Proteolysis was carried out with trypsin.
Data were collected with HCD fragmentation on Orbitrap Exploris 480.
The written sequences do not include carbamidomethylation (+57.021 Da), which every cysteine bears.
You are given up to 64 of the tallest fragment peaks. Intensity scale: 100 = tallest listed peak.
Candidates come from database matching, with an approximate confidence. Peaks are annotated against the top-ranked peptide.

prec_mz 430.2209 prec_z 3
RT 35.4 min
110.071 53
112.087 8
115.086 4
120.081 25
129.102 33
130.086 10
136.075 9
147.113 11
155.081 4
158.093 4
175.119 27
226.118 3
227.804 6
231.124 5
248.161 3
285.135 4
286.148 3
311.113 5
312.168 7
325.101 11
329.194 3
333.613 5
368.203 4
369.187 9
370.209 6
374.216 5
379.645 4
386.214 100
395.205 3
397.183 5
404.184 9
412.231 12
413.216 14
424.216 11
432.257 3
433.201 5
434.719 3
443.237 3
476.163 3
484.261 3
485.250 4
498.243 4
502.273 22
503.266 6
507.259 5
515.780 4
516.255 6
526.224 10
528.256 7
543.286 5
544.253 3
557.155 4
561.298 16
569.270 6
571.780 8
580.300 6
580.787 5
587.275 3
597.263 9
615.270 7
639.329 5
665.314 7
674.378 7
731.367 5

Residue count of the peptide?
The peptide has 10 residues.

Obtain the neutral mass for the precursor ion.
1287.641 Da, calculated as (m/z − 1.00728) × 3.

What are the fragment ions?
ion	m/z
y1 +K	147.113
y3 +RE	432.257
y4 +E	561.298
y5 +L	674.378
y8²⁺ +REA	515.780
y9²⁺ +E	580.300
b5	615.270
b8²⁺ +LER	507.259
b9²⁺ +E	571.780
y1-H2O	129.102
y1-NH3	130.086
y4-H2O	543.286
b3-H2O	397.183
b4-H2O	526.224
b5-H2O	597.263
b8-H2O²⁺	498.243
a5	587.275
prec-H2O³⁺	424.216
imm(R-NH3)	112.087

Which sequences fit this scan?
EEREALEREK
How sure: secure, 99%
Alternatives: none

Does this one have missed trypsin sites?
The sequence shows 2: after R3 and R8.

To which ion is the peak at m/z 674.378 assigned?
The peak at m/z 674.378 belongs to y5, i.e. the last 5 residues (LEREK), charge 1+.

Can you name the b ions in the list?
b5, b8 and b9.

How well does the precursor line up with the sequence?
theoretical_mz=430.2212; error=-0.8 ppm.